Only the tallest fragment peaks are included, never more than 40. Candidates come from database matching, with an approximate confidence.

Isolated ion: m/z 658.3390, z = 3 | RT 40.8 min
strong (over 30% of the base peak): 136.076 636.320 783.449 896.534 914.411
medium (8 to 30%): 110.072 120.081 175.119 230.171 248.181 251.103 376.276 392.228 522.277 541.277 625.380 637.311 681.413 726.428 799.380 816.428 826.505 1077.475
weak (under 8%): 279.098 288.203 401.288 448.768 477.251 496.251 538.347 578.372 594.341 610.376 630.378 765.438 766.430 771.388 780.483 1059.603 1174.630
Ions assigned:
175.119	y1 +R
288.203	y2 +L
401.288	y3 +L
538.347	y4 +H
625.380	y5 +S
726.428	y6 +T
783.449	y7 +G
392.228	y7 2+
896.534	y8 +L
448.768	y8 2+
1059.603	y9 +Y
1174.630	y10 +N[Deamidated]
522.277	b2 +[TMT6plex]-YE
636.320	b3 +N
799.380	b4 +Y
914.411	b5 +N[Deamidated]
1077.475	b6 +Y
765.438	y7-H2O
771.388	a4
251.103	internal YN[Deamidated]-CO
279.098	internal YN[Deamidated]
110.072	imm H
136.076	imm Y
230.171	intact tag
Leading candidate: [TMT6plex]-YENYN[Deamidated]YLGTSHLLR (very strong, 99%)
Monoisotopic mass: 1971.9893 Da; Error: +3.0 ppm; Bond coverage: 12 of 13; Protein: Cytochrome b-c1 complex subunit 2, mitochondrial (Uqcrc2, P32551); Species: Rattus norvegicus; Order not fixed by the main ion series: Y1-E2

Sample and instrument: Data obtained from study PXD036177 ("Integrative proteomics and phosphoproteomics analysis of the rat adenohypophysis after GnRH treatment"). Material from Rattus norvegicus was analysed. Experimental condition: material: adenohypophysis; multiplexed conditions: negative control and GnRH (gonadorelin) treated. Enzymatic digestion was performed using trypsin. Spectra were acquired by HCD fragmentation; the instrument was Q Exactive HF.